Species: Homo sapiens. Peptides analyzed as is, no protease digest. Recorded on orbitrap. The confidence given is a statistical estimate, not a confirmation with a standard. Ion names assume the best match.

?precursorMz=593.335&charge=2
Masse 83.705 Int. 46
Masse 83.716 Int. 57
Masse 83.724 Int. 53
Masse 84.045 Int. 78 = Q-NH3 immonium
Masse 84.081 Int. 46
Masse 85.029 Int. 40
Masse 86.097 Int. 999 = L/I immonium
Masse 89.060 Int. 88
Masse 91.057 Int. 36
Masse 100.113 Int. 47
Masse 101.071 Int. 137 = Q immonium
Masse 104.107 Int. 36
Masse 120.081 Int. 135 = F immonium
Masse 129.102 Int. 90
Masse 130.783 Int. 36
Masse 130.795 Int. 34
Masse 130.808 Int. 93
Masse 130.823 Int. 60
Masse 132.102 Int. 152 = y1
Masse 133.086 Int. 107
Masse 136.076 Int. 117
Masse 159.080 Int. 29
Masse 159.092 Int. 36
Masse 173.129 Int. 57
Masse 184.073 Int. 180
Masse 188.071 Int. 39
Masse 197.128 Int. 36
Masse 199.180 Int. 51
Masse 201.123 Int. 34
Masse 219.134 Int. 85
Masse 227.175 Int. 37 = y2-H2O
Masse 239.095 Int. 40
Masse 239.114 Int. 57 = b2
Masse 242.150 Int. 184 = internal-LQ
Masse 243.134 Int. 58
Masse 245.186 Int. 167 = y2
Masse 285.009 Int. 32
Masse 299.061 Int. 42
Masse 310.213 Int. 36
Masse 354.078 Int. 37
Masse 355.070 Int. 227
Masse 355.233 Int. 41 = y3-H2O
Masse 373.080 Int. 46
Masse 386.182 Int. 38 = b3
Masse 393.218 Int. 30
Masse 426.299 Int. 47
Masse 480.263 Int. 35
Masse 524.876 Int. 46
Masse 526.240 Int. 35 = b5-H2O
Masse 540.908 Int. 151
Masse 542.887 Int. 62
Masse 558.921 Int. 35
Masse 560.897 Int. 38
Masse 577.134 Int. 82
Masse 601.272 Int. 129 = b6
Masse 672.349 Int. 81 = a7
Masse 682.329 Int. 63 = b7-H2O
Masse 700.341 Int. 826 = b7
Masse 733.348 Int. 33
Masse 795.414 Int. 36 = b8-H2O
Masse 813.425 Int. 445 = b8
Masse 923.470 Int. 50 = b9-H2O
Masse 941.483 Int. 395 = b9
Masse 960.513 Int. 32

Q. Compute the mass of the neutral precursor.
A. M = (m/z − 1.00728) × 2 = 1184.655 Da.

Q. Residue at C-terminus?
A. L/I = leucine or isoleucine.

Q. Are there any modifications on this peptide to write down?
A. The answer is no.

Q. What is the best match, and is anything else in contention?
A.
1. THFSAGVLQLL - 99%

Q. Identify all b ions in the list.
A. b2, b3, b6, b7, b8 and b9.

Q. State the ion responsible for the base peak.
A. You are looking at L/I immonium at m/z 86.097, which corresponds to the immonium ion of leucine or isoleucine.